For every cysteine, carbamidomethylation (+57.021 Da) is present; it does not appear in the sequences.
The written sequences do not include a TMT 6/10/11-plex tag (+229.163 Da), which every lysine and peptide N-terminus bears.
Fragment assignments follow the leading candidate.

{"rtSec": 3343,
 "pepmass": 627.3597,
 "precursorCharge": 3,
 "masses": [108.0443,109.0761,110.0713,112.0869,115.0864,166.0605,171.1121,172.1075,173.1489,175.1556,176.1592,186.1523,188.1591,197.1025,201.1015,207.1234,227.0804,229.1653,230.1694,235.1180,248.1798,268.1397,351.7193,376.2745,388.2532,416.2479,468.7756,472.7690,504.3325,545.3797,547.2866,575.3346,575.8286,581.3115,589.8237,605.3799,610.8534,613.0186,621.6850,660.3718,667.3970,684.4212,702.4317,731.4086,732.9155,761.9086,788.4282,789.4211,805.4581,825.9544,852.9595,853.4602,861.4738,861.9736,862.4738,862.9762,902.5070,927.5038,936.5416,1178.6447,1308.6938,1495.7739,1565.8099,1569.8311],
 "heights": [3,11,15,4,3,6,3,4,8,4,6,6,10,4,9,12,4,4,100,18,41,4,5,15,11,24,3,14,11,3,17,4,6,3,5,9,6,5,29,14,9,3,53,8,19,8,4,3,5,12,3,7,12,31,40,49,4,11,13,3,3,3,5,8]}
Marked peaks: 376.2745: y1 +K, 504.3325: y2 +Q, 605.3799: y3 +T, 702.4317: y4 +P, 351.7193: y4^2+, 936.5416: y6 +PH, 468.7756: y6^2+, 575.3346: y8^2+ +GR, 610.8534: y9^2+ +A, 667.3970: y10^2+ +L, 732.9155: y11^2+ +M, 416.2479: b1 +W, 547.2866: b2 +M, 660.3718: b3 +L, 731.4086: b4 +A, 788.4282: b5 +G, 472.7690: b6^2+ +R, 1178.6447: b8 +PH, 589.8237: b8^2+, 684.4212: y4-H2O, 927.5038: b6-NH3, 581.3115: b8-NH3^2+, 388.2532: a1, 621.6850: prec-NH3^3+, 110.0713: immonium H, 112.0869: immonium R-NH3, 230.1694: whole tag
Interpretation: WMLAGRPHPTQK [0.99]
Modified residues: only the fixed ones; Chemical formula: C80[13C]8H140N22[15N]2O19S; Calculated mass: 1879.0656 Da; Error: -4.4 ppm; Explained intensity: 53%; Bonds covered: 10 of 11; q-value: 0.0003; Organism: Mus musculus; Precursor neutral mass: 1879.057 Da; Order taken from the database: P7-H8

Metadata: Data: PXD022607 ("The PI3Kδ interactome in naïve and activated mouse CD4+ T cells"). Taxonomy: Mus musculus. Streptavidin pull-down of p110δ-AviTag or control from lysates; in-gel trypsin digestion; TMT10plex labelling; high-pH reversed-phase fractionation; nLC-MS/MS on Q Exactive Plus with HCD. Digestion enzyme: trypsin. Acquisition: HCD on Q Exactive Plus.